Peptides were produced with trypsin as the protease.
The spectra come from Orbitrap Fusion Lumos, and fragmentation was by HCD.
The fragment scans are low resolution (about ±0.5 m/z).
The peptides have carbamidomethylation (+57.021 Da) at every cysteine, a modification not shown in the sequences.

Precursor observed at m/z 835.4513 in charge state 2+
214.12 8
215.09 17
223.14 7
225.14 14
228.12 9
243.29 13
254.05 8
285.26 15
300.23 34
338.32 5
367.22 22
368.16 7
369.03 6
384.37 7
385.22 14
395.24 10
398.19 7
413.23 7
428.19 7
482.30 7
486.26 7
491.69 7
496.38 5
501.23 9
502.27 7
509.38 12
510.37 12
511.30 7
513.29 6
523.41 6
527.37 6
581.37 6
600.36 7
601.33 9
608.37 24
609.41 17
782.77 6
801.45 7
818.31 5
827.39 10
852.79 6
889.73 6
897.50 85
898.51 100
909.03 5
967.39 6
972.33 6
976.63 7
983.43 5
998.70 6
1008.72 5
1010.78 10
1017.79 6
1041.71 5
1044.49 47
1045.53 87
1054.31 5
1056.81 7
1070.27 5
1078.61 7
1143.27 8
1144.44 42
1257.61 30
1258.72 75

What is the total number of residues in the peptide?
14 amino acid residues.

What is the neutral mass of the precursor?
The value is 1668.888 Da, the product of (m/z − 1.00728) and 2.

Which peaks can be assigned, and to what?
  338.32 y2 +YR
  501.23 y3 +Y
  600.36 y4 +V
  897.50 y7 +PSL
  1044.49 y8 +F
  1257.61 y10 +NV
  243.29 b2 +EL
  300.23 b3 +G
  413.23 b4 +I
  527.37 b5 +N
  225.14 b2-H2O
  395.24 b4-H2O
  509.38 b5-H2O
  510.37 b5-NH3
  608.37 b6-H2O
  215.09 a2
  385.22 a4
  827.39 precursor-NH3++

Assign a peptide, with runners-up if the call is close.
ELGINVFPSLVYYR
Reliability: very strong, 99%

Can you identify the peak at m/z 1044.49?
The annotation at m/z 1044.49 is y8, which stands for the last 8 residues (FPSLVYYR), charge 1+.

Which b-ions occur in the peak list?
b2, b3, b4 and b5.